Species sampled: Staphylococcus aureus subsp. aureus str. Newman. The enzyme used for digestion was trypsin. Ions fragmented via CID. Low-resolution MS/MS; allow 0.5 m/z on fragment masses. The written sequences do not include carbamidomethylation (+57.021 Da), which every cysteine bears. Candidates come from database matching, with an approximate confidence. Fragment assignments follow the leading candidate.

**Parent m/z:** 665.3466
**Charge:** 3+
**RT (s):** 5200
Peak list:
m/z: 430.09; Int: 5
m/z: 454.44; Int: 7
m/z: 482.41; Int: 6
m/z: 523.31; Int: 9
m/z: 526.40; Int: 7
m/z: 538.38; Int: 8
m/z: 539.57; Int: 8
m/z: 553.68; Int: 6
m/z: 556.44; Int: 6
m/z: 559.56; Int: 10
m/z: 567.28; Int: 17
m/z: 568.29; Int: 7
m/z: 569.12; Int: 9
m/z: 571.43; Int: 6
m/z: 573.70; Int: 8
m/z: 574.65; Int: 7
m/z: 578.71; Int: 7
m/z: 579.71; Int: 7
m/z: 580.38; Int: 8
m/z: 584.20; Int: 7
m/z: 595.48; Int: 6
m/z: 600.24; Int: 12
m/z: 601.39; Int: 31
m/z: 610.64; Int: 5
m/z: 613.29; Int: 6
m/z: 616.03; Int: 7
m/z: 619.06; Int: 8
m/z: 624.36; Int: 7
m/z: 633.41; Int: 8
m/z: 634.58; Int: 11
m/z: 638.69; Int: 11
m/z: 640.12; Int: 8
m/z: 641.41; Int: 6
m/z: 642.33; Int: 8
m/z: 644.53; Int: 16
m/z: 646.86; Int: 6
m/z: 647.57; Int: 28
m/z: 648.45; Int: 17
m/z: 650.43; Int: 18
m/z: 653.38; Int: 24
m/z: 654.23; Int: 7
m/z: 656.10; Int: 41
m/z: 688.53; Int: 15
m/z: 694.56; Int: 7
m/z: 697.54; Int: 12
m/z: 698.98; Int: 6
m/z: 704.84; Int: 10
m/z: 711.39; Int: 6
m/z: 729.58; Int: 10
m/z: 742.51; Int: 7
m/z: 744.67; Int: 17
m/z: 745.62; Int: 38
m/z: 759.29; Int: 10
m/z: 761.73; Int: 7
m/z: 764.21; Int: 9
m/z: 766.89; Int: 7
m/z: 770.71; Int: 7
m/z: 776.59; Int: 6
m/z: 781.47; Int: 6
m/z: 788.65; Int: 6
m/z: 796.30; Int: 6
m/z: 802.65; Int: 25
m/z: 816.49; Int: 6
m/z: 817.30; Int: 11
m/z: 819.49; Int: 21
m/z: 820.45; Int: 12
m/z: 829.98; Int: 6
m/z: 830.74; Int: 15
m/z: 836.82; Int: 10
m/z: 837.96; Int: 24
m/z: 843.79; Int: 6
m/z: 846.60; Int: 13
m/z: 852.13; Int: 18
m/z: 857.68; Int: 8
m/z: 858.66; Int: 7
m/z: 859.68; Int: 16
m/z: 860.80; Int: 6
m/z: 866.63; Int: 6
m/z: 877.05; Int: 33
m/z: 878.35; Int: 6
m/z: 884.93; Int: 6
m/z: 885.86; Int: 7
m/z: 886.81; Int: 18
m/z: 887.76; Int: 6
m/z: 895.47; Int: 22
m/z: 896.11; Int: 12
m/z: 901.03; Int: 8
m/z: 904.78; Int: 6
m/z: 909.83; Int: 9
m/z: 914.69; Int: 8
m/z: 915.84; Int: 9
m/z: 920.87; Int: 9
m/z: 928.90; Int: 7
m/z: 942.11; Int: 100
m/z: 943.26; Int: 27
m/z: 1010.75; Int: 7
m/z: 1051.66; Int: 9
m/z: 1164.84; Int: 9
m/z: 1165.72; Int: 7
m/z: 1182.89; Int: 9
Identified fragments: b_13^2 at 745.62, b_15^2 at 877.05, y_5 at 601.39, b_12-H2O^2 at 688.53, b_12^2 at 697.54, y_6 at 729.58, b_5 at 523.31, b_9 at 1051.66, b_11^2 at 633.41
Peptide call: K(+8.01)IESGMSYFITQPVYSK(+8.01)
Conf.: confident, 99%
Modifications: a heavy SILAC label on K1 and a heavy SILAC label on K17; Explained intensity: 14%; Protein's organism: Staphylococcus aureus; Order not fixed by the main ion series: K1-G5, M6-F9, I10-T11, V14-Y15, S16-K17